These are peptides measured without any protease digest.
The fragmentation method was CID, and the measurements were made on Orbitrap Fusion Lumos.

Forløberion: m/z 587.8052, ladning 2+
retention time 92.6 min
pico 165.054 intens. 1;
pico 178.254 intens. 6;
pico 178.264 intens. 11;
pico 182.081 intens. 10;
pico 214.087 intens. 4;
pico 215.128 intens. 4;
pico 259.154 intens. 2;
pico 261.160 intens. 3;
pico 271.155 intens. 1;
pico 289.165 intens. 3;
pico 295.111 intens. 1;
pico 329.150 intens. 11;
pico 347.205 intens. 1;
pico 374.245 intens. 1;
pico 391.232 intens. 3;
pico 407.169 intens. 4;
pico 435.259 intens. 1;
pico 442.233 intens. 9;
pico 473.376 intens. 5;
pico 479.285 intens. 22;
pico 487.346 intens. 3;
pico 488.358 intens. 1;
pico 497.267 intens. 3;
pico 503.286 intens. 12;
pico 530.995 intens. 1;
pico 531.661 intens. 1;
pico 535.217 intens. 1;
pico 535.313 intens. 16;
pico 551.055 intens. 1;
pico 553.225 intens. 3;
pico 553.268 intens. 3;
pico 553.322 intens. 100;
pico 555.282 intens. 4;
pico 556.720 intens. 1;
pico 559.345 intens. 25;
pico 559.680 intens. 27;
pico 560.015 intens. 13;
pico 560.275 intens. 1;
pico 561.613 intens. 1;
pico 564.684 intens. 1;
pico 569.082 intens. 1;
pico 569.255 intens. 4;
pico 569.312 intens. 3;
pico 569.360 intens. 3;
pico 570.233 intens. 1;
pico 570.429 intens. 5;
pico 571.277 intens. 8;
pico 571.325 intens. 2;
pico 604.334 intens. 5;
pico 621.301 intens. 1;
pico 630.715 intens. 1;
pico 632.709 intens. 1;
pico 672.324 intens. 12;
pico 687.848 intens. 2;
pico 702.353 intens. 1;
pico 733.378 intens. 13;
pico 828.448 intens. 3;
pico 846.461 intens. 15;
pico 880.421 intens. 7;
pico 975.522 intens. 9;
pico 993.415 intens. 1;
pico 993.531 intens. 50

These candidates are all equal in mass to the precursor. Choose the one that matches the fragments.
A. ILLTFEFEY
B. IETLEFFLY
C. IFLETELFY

C.

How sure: confident
Fragment annotation: y1 (182.081), b2 (261.160), y2 (329.150), b3 (374.245), y3 (442.233), b4 (503.286), y4-H2O (553.268), y4 (571.277), b5 (604.334), y5 (672.324), b6 (733.378), b7-H2O (828.448), b7 (846.461), b8-H2O (975.522), b8 (993.531)